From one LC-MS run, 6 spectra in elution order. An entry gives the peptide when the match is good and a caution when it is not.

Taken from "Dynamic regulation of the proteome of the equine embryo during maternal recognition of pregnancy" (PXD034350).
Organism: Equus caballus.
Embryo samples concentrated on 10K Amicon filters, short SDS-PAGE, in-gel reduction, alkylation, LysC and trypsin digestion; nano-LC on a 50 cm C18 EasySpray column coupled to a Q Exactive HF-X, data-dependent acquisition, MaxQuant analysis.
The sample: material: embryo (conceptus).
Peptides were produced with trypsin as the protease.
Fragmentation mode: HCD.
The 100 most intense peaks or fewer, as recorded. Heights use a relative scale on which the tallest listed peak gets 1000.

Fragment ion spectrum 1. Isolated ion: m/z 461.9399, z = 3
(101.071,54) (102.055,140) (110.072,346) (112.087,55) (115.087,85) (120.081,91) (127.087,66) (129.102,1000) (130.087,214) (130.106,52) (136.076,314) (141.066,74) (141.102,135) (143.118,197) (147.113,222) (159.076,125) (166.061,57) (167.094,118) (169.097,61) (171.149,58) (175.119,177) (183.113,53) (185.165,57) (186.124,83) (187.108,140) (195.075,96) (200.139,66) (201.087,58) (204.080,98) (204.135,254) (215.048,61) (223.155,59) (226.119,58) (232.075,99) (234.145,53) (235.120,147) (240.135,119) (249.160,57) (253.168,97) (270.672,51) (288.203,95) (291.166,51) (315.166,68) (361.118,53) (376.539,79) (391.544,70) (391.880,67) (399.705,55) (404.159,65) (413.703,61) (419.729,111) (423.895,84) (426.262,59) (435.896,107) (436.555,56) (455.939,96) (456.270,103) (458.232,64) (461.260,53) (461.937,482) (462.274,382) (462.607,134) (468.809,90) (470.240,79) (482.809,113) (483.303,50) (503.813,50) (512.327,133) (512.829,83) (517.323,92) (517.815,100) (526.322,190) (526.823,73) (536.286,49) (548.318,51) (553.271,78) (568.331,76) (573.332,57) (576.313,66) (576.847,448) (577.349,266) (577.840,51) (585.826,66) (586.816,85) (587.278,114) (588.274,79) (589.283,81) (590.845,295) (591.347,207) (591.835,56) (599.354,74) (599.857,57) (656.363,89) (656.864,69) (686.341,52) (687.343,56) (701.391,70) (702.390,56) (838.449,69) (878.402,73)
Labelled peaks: y1 (147.113), y2^2 (167.094), b4^2 (270.672), b7^2 (426.262), b8^2 (482.809), b9^2 (526.322), y1-H2O (129.102), y1-NH3 (130.087), y2-H2O (315.166), b2-NH3 (253.168), b2-NH3^2 (127.087), b9-H2O^2 (517.323), b9-NH3^2 (517.815), prec-H2O^3 (455.939), prec-NH3^3 (456.270), R-NH3 immonium (112.087), y1-H2O+i (130.106), b9^2+i (526.823)
Candidate: RLNRPLTLSE(+57.02)K (confidence 0.70); RLNRPLTLSEK(+57.02) (confidence 0.05); another sequence or form (confidence 0.25)
The fragments leave the site open.
Precursor neutral mass: 1382.798 Da

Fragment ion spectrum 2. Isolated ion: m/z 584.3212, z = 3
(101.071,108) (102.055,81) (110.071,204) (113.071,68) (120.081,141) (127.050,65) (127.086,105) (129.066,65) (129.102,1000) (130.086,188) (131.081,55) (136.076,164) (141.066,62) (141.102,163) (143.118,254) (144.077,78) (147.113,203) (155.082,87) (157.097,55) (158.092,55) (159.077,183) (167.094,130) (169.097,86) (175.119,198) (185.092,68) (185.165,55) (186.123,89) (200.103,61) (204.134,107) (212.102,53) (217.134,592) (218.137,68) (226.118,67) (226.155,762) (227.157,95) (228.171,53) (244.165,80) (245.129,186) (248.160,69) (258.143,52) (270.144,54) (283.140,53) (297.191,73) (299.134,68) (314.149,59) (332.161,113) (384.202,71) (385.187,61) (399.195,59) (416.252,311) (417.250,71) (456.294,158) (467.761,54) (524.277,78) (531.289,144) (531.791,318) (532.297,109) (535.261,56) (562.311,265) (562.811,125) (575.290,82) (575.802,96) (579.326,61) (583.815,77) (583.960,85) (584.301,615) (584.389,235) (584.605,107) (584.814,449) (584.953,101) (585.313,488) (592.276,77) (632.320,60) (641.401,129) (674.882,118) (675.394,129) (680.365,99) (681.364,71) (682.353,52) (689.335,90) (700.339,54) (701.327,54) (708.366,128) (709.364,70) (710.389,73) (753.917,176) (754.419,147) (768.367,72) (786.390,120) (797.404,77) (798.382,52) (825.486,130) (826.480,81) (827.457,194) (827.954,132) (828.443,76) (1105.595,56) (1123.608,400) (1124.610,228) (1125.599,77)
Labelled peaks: y1 (147.113), y2 (248.160), y4 (416.252), y6 (641.401), y8 (825.486), y12 (1123.608), y12^2 (562.311), y14^2 (674.882), y15^2 (710.389), y16^2 (753.917), y17^2 (827.457), b2 (245.129), b3 (332.161), y1-H2O (129.102), y1-NH3 (130.086), y12-H2O (1105.595), b3-H2O (314.149), b4-H2O (385.187), b7-NH3 (708.366), a2 (217.134), PGG internal (212.102), PAT internal (270.144), APK internal (297.191), PGGS internal (299.134), F immonium (120.081), a2+i (218.137), y12^2+i (562.811), b7-NH3+i (709.364), y16^2+i (754.419), y17^2+i (827.954), y12+i (1124.610)
Candidate: PFSAPKPGGSPSPKPATK (confidence 0.99)
Error: +0.2 ppm; Backbone bonds with an ion: 10 of 17; Precursor neutral mass: 1749.942 Da

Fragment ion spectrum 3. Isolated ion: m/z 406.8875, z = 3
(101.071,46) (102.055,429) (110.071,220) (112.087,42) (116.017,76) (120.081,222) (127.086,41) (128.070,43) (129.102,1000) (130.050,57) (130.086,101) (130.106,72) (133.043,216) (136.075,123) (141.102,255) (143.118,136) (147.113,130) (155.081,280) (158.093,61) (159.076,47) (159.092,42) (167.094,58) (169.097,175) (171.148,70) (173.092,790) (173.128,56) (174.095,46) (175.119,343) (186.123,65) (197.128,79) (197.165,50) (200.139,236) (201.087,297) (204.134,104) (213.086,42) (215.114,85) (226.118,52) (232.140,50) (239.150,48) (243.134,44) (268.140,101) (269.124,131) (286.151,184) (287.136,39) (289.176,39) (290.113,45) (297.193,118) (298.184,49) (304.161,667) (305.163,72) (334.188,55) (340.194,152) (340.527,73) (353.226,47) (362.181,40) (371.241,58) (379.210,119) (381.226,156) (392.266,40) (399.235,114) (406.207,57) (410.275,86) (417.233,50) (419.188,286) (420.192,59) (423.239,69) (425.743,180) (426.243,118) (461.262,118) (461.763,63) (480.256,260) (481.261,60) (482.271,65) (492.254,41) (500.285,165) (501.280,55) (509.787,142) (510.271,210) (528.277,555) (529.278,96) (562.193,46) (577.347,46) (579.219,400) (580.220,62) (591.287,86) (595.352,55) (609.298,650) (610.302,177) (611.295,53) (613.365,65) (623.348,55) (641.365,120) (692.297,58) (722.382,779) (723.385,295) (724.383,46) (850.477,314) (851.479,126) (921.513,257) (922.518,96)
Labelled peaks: -
Candidate: no reliable match
Precursor neutral mass: 1217.641 Da

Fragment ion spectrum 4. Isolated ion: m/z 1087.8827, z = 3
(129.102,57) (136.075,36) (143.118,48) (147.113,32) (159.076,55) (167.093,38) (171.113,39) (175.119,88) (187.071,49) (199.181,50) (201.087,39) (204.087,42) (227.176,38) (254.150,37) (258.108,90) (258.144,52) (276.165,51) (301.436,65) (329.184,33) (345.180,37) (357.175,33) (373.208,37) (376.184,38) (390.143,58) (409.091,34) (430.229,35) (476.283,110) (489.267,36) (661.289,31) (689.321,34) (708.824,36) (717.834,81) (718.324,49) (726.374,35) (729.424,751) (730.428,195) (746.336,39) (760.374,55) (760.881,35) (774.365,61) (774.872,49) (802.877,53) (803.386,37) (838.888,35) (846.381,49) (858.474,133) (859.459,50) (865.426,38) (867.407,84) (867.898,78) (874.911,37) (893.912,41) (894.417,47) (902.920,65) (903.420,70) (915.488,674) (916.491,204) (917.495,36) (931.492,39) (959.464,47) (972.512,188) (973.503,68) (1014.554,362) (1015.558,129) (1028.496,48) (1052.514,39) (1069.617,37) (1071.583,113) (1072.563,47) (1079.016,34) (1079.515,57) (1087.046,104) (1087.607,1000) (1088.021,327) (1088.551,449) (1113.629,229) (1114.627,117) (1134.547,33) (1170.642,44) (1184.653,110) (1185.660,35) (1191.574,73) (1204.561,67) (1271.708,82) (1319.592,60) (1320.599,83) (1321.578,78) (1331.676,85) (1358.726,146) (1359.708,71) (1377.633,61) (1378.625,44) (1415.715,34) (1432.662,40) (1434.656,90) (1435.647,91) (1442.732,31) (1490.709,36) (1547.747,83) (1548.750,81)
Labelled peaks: y1 (175.119), y2 (276.165), y4 (476.283), y7 (729.424), y8 (858.474), y9 (915.488), y10 (1014.554), y11 (1113.629), y12 (1184.653), y13 (1271.708), y14 (1358.726), b2 (227.176), b7 (865.426), b8 (1028.496), b9 (1191.574), b10 (1320.599), b11 (1377.633), b11^2 (689.321), b12 (1434.656), b12^2 (717.834), b13 (1547.747), b13^2 (774.365), b14^2 (802.877), b15^2 (867.407), b16^2 (902.920), b12-H2O^2 (708.824), b16-H2O^2 (893.912), a2 (199.181), GI-CO internal (143.118), SA internal (159.076), GI internal (171.113), EG internal (187.071), EA internal (201.087), PGV internal (254.150), GEA internal (258.108), AVS internal (258.144), AVSS internal (345.180), EGGI internal (357.175), Y immonium (136.075), y7+i (730.428), b13^2+i (774.872), b14^2+i (803.386), b16-H2O^2+i (894.417), b16^2+i (903.420), y9+i (916.491), y9+2i (917.495), y10+i (1015.558), y11+i (1114.627), y12+i (1185.660), b11+i (1378.625), b12+i (1435.647), b13+i (1548.750)
Candidate: ILTVEDH(+57.02)YYEGGIGEAVSSAVVGEPGVTVTR (confidence 0.30); ILTVED(+57.02)HYYEGGIGEAVSSAVVGEPGVTVTR (confidence 0.20); ILTVE(+57.02)DHYYEGGIGEAVSSAVVGEPGVTVTR (confidence 0.20); another sequence or form (confidence 0.30)
The fragments leave the site open.
Precursor neutral mass: 3260.626 Da

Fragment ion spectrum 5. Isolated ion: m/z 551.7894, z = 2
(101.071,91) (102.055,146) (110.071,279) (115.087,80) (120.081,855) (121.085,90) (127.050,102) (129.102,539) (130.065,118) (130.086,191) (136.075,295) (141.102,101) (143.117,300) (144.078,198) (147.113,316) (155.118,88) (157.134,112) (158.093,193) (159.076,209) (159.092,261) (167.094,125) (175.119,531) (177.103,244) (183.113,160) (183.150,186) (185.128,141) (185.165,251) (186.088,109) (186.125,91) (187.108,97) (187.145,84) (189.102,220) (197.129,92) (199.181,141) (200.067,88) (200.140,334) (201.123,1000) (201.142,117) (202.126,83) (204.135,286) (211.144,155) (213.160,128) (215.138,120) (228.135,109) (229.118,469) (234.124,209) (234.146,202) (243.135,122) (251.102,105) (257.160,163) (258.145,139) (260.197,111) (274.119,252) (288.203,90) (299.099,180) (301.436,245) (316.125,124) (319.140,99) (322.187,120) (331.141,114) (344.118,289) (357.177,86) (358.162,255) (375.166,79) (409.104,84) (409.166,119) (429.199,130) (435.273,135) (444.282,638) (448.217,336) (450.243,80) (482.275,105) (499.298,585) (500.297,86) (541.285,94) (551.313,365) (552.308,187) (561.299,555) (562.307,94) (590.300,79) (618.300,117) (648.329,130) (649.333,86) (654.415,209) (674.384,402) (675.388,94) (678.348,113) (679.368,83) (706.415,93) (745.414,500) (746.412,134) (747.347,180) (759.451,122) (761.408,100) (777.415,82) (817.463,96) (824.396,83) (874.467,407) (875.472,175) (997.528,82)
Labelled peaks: y1 (175.119), y3 (448.217), y4 (561.299), y5 (674.384), y6 (745.414), y7 (874.467), b2 (229.118), b3 (358.162), b4 (429.199), y1-NH3 (158.093), a2 (201.123), E immonium (102.055), a2+i (202.126), y4+i (562.307), y5+i (675.388), y6+i (746.412), y7+i (875.472)
Candidate: DLEALITD(+57.02)R (confidence 0.75); another sequence or form (confidence 0.25)
Precursor neutral mass: 1101.564 Da

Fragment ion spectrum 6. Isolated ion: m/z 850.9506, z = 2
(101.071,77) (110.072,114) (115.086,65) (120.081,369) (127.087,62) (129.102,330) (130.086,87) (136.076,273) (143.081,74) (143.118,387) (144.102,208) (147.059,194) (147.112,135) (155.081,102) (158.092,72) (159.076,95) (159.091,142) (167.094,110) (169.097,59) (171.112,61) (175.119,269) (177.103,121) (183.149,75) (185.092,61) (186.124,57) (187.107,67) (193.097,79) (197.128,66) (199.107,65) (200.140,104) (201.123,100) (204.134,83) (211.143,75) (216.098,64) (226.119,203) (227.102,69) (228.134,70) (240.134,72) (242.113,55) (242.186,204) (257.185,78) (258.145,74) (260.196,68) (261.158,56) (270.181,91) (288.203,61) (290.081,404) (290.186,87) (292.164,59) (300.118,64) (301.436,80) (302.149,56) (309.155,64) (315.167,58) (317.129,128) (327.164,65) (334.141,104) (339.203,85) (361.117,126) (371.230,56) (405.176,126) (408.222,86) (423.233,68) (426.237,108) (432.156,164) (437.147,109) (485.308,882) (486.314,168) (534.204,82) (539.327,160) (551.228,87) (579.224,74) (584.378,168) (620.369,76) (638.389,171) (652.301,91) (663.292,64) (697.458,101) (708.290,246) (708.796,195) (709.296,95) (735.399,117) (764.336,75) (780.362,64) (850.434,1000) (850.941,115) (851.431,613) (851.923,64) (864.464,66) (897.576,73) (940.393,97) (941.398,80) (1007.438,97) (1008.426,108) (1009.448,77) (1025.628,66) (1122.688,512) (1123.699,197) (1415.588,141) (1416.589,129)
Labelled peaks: y1 (147.112), y2 (260.196), y4 (485.308), y5 (584.378), y6 (697.458), y8 (897.576), y10 (1025.628), y11 (1122.688), b3 (317.129), b4 (432.156), b5 (579.224), y1-H2O (129.102), y1-NH3 (130.086), y2-H2O (242.186), y3-NH3 (371.230), a2 (158.092), a5 (551.228), PGA internal (226.119), FPG internal (302.149), PGAT internal (327.164), PQL internal (339.203), PGATV internal (426.237), Q immonium (101.071), F immonium (120.081), y4+i (486.314), y11+i (1123.699)
Candidate: (+43.01)-AAMDFPGATVIVPQLK (confidence 0.85); another sequence or form (confidence 0.15)
Error: -5.9 ppm; Backbone bonds with an ion: 10 of 15; Protein: Aminomethyltransferase (AMT, A0A5F5PNY2); Precursor neutral mass: 1699.887 Da